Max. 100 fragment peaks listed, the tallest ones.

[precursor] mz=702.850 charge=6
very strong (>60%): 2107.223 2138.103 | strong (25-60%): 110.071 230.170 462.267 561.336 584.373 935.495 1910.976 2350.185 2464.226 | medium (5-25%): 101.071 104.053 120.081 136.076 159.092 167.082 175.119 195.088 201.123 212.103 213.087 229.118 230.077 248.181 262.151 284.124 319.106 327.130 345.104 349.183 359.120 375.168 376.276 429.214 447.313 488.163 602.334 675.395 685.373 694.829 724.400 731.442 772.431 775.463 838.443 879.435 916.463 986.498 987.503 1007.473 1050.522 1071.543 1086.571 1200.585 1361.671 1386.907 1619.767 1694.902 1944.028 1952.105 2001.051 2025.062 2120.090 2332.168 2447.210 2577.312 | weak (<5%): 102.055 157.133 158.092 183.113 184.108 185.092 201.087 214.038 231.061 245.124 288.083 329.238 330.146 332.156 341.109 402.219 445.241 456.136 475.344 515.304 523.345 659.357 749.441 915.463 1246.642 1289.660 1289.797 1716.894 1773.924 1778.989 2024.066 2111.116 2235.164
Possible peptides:
1. HGGYK[TMT6plex]PSDEHK[TMT6plex]TDLNPDNLQGGDDLDPNYVLSSR [99%]
Modifications: a TMT 6/10/11-plex tag on K5 and a TMT 6/10/11-plex tag on K11
Calculated monoisotopic mass: 4211.0561 Da
Explained intensity: 63%
Source protein: Creatine kinase B-type (CKB, P12277)
Protein's organism: Homo sapiens
Order not fixed by the main ion series: H1-G2, G3-K5, P6-D8, H10-K11, T12-D13, Q20-L25
Peak labels: {"y_1": 175.119, "y_2": 262.151, "y_3": 349.183, "y_4": 462.267, "y_5": 561.336, "y_6": 724.400, "y_7": 838.443, "y_8": 935.495, "y_9": 1050.522, "b_2": 195.088, "b_5": 772.431, "b_8": 1071.543, "b_9": 1200.585, "b_11": 1694.902, "b_13": 1910.976, "b_14": 2024.066, "b_15": 2138.103, "b_16": 2235.164, "b_17": 2350.185, "b_18": 2464.226, "b_19": 2577.312, "y_1-NH3": 158.092, "y_2-NH3": 245.124, "y_3-NH3": 332.156, "y_4-NH3": 445.241, "y_27-H2O²⁺": 1619.767, "b_15-H2O": 2120.090, "b_17-H2O": 2332.168, "b_18-NH3": 2447.210, "int PS-H2O": 167.082, "int LS-H2O": 183.113, "int NP-CO": 184.108, "int PS": 185.092, "int LS": 201.123, "int NP": 212.103, "int PD": 213.087, "int DL": 229.118, "int DN": 230.077, "int DD": 231.061, "int GDD": 288.083, "int NPD": 327.130, "int GGDD": 345.104, "int PNY": 375.168, "Imm-Q": 101.071, "Imm-E": 102.055, "Imm-H": 110.071, "Imm-Y": 136.076, "intact tag": 230.170}

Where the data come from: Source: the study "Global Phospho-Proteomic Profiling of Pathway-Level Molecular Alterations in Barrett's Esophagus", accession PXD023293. The sample under study is from Homo sapiens. Experimental condition: material: esophageal biopsy; multiplexed: Barrett's esophagus, paired adjacent normal and non-Barrett's control biopsies. The proteins had been digested by trypsin. Instrument used: Q Exactive HF-X. These are deconvoluted peaks, so an ion of higher charge, the precursor included, can appear at its 1+ m/z.